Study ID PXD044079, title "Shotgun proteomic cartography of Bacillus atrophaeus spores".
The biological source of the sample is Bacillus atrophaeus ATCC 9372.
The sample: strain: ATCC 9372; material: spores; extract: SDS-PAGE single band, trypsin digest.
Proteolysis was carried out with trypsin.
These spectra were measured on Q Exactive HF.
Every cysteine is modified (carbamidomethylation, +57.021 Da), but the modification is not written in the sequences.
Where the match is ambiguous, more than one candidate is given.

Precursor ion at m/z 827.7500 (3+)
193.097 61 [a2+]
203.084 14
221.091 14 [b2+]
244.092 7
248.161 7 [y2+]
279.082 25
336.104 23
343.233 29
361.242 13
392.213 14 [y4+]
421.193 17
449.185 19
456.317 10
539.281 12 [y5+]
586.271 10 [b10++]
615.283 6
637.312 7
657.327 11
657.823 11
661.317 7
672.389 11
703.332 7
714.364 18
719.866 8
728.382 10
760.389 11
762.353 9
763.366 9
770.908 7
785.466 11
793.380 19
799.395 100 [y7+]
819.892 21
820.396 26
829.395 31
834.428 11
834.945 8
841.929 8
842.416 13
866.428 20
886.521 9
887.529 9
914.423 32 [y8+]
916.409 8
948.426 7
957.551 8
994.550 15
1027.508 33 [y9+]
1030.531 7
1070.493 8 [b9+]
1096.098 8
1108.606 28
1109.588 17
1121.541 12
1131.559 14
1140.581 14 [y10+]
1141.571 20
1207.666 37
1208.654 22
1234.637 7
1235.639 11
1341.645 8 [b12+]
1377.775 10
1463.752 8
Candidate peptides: {"GYSDTFRDKTGLLIDPYFSGTK": "90%"}
Formula: C113H169N27O36
Precursor error: +2.3 ppm
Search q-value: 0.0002
From protein: Glycerol kinase (glpK, A0ABM5LU50)
Location: 118-139
Measured neutral mass: 2480.228 Da
Another precursor seems to contribute: KPGESFFPTSTTDEATLTDIPVK [z=3] - 343.233 [y3+], 456.317 [y4+], 672.389 [y6+], 793.380 [b7+], 886.521 [y8+]